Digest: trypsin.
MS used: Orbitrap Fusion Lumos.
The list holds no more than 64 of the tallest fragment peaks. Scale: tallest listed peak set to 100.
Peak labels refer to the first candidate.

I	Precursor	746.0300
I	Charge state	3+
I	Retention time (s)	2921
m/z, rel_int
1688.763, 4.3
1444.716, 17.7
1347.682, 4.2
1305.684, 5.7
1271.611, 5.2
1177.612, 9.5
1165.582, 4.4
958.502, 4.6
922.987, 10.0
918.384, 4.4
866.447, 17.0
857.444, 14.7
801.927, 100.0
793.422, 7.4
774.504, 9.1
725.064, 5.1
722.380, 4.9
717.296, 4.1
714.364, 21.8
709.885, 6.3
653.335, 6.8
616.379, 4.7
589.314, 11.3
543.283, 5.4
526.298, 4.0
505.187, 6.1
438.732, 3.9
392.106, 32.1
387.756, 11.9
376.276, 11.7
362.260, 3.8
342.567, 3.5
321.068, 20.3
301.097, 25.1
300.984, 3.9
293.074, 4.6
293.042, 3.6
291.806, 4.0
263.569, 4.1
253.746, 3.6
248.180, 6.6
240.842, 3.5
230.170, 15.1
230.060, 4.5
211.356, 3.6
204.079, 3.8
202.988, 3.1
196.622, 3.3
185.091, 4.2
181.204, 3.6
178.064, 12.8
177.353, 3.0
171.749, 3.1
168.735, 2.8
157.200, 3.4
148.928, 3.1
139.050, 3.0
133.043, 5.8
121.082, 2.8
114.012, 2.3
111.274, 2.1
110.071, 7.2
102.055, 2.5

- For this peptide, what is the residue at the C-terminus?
  K, lysine.

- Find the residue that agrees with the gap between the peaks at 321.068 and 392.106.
  The step is 71.038; alanine (A) has residue mass 71.037 and matches it.

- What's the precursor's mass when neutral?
  2235.068 Da, which is the difference m/z − 1.00728 multiplied by 3.

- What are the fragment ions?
  m/z 102.055: imm. E
m/z 133.043: a1
m/z 185.091: internal PS
m/z 230.170: cleaved tag
m/z 293.074: a2
m/z 321.068: b2
m/z 376.276: y1
m/z 387.756: y4^2
m/z 392.106: b3
m/z 505.187: b4
m/z 589.314: y8^2
m/z 709.885: y10^2
m/z 774.504: y4
m/z 793.422: y12-17^2
m/z 801.927: y12^2
m/z 857.444: y13-18^2
m/z 866.447: y13^2
m/z 922.987: y14^2
m/z 958.502: y15^2
m/z 1177.612: y8
m/z 1305.684: y9

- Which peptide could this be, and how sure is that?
  C(+57.02)C(+57.02)ALEPSLQGAC(+57.02)DIREK(+229.16) [99%]

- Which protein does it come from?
  D-aspartate oxidase (DDO, A0ABI7VYI5), residues 291 to 307.

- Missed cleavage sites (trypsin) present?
  Yes, 1: after R15.

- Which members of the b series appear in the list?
  b2, b3 and b4.

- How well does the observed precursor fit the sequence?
  That is an error of +1.5 ppm, since the calculated m/z is 746.0289.